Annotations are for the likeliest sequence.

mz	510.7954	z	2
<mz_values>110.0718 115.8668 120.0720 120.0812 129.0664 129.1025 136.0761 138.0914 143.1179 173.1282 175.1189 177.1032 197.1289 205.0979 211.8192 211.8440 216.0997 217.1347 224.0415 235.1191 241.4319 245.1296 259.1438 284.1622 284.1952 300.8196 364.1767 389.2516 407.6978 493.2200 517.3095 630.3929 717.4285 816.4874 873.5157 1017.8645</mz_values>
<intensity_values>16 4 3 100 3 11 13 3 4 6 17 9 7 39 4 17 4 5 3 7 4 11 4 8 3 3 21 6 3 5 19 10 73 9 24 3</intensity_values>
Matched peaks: 175.1189 y_1 +R; 389.2516 y_3 +TI; 517.3095 y_4 +Q; 630.3929 y_5 +I; 717.4285 y_6 +S; 816.4874 y_7 +V; 873.5157 y_8 +G; 205.0979 b_2 +FG; 177.1032 a_2; 120.0812 Imm-F
Interpretation: FGVSIQTIR
P(correct): 99%
Calculated mass: 1019.5764 Da
Matched intensity: 64%
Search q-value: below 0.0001
Protein: Transcription factor FapR (fapR, O34835)
Organism: Bacillus subtilis
Observed mass: 1019.576 Da
Order not shown by the fragments: T7-I8

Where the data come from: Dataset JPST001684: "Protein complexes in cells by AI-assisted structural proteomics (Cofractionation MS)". The material is from Bacillus subtilis subsp. subtilis str. 168. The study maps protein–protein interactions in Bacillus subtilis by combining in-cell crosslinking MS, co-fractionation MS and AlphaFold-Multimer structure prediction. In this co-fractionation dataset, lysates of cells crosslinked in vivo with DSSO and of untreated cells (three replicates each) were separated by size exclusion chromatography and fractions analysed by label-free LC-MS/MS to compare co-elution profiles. Experimental condition: strain: 168. Protease for the digest: trypsin. For these measurements the instrument was Q Exactive.